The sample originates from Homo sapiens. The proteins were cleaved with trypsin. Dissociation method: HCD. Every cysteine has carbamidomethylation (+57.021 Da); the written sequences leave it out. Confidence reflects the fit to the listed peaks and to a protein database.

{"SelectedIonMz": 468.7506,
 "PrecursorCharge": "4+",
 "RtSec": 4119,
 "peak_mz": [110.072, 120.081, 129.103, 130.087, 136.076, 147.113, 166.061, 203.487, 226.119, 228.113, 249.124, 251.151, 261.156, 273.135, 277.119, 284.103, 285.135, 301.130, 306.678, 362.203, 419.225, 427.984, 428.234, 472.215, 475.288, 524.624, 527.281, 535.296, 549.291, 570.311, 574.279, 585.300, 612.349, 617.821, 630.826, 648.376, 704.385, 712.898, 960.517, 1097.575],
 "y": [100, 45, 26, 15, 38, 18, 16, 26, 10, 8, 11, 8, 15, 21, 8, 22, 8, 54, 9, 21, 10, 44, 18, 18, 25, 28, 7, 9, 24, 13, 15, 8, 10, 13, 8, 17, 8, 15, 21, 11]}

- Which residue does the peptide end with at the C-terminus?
  That is lysine (K).

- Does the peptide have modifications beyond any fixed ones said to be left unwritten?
  No, there is none to report.

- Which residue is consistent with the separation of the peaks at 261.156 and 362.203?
  It works out to 101.047, which fits threonine (T) (residue mass 101.048).

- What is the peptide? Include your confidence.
  YHFEVVRDTLHLTNK
Est. probability: 99%

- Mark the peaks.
  147.113: y1+ | 261.156: y2+ | 362.203: y3+ | 475.288: y4+ | 612.349: y5+ | 306.678: y5++ | 648.376: y11++ | 712.898: y12++ | 524.624: y13+++ | 570.311: y14+++ | 427.984: y14++++ | 301.130: b2+ | 574.279: b9++ | 630.826: b10++ | 129.103: y1-H2O+ | 130.087: y1-NH3+ | 704.385: y12-NH3++ | 273.135: a2+ | 249.124: int(FE-CO) | 251.151: int(LH) | 277.119: int(FE) | 285.135: int(HF) | 110.072: immonium H | 120.081: immonium F | 136.076: immonium Y | 428.234: y14++++ isotope